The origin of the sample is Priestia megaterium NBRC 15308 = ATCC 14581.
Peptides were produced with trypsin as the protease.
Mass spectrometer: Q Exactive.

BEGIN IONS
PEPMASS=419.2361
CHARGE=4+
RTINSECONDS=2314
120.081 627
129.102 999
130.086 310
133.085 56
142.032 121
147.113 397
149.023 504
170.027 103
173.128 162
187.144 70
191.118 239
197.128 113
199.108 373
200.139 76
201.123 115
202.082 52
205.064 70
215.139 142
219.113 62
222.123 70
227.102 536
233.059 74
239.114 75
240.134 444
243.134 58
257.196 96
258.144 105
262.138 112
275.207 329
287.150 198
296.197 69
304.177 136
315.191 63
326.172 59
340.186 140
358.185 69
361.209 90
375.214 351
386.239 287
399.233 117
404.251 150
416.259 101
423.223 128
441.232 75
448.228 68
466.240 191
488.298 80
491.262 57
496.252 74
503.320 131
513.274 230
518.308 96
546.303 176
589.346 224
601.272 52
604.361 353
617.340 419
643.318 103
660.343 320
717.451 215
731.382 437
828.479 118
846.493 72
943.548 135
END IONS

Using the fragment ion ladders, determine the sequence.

Given a precursor m/z of 419.2361 and a charge of 4+, the neutral mass equals 1672.915 Da.

With water plus a proton (19.018) as the starting point, the y ladder from the C-terminus reads:
y1 147.113: +128.095 = K
y2 275.207: +128.094 = K
y3 404.251: +129.044 = E
y4 503.320: +99.069 = V
y5 604.361: +101.041 = T
y6 717.451: +113.090 = L/I
y7 846.493: +129.042 = E
y8 943.548: +97.055 = P
Interval from the last y ion to the full peptide (MH+): 730.37 = a stretch of undetermined residues

For the b series, read from the N-terminus and start from a proton (1.007):
b2 219.113: +218.106 = a gap that may be A + F (this step gives no order)
b3 375.214: +156.101 = R
b4 488.298: +113.084 = L/I
b5 617.340: +129.042 = E
b6 731.382: +114.042 = N

From these steps alone: [218.106]RLENPELTVEKK. Leu and Ile weigh the same, so both are written L.

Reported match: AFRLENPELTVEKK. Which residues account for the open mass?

218.106: AF, 218.106 by calculation
Its calculated mass is 1672.915 Da, and the precursor gives 1672.915.

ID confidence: 99%
Marked peaks:
120.081: imm(F)
129.102: y_1-18
130.086: y_1-17
147.113: y_1
173.128: internal TV-28
187.144: internal LT-28
191.118: a_2
197.128: internal LT-18
199.108: internal PE-28
201.123: internal TV
215.139: internal LT
219.113: b_2
227.102: internal PE
240.134: internal EK-18
243.134: internal LE
257.196: y_2-18
258.144: internal EK
275.207: y_2
304.177: internal FR
315.191: y_8^3+
340.186: internal PEL
358.185: b_3-17
375.214: b_3
386.239: y_3-18
399.233: internal RLE
404.251: y_3
441.232: internal PELT
488.298: b_4
503.320: y_4
513.274: internal RLEN
546.303: internal FRLE
589.346: a_5
604.361: y_5
617.340: b_5
717.451: y_6
731.382: b_6
828.479: y_7-18
846.493: y_7
943.548: y_8